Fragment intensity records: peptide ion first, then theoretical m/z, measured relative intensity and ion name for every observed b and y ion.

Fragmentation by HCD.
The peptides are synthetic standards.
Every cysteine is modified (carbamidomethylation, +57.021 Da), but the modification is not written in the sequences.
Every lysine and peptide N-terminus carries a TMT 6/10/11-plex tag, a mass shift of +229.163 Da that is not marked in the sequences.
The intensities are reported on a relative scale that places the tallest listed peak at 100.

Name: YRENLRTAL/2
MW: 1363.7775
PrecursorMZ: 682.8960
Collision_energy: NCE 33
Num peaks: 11
203.14 6 y2
393.23 12 b1
460.29 6 y4
531.31 100 b6++
549.33 18 b2
581.83 18 b7++
617.35 59 b8++
678.38 18 b3
687.41 29 y6
792.42 6 b4
816.46 24 y7

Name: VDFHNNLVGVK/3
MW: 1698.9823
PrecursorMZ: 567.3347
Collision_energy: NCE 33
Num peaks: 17
364.70 17 b4++
376.28 18 y1
421.72 41 b5++
444.27 21 b2
475.34 9 y2
478.74 100 b6++
532.37 72 y3
535.29 35 b7++
555.34 1 y8++
584.82 4 b8++
591.33 13 b3
613.33 2 b9++
631.43 39 y4
728.39 7 b4
744.52 5 y5
858.56 4 y6
972.60 1 y7

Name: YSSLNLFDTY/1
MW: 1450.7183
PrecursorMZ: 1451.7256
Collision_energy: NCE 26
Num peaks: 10
393.23 7 b1
480.27 6 b2
567.30 11 b3
680.38 20 b4
794.42 35 b5
907.51 58 b6
1054.58 44 b7
1059.50 2 y9
1169.60 100 b8
1270.65 35 b9

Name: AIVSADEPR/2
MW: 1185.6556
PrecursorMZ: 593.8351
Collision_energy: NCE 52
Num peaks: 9
175.12 68 y1
272.17 100 y2
301.21 68 b1
401.21 6 y3
414.29 33 b2
513.36 11 b3
600.39 7 b4
671.43 1 b5
786.46 4 b6

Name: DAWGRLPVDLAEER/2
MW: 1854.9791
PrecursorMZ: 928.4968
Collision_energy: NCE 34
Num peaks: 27
175.12 35 y1
304.16 43 y2
345.20 12 b1
416.23 6 b2
433.20 2 y3
504.24 3 y4
562.82 1 b8++
602.31 4 b3
617.33 79 y5
620.34 20 b9++
627.84 2 y11++
659.34 2 b4
676.88 3 b10++
712.40 3 b11++
720.88 3 y12++
732.35 3 y6
756.40 100 y13++
776.92 8 b12++
815.44 7 b5
841.44 12 b13++
1041.56 6 y9
1124.64 1 b8
1239.67 29 b9
1254.68 1 y11
1423.79 2 b11
1552.83 4 b12
1681.87 3 b13

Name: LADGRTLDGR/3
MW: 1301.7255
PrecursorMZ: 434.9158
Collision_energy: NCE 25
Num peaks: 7
175.12 2 y1
232.14 29 y2
387.71 100 y7++
529.32 51 b3
536.30 41 b8++
561.30 2 y5
564.81 2 b9++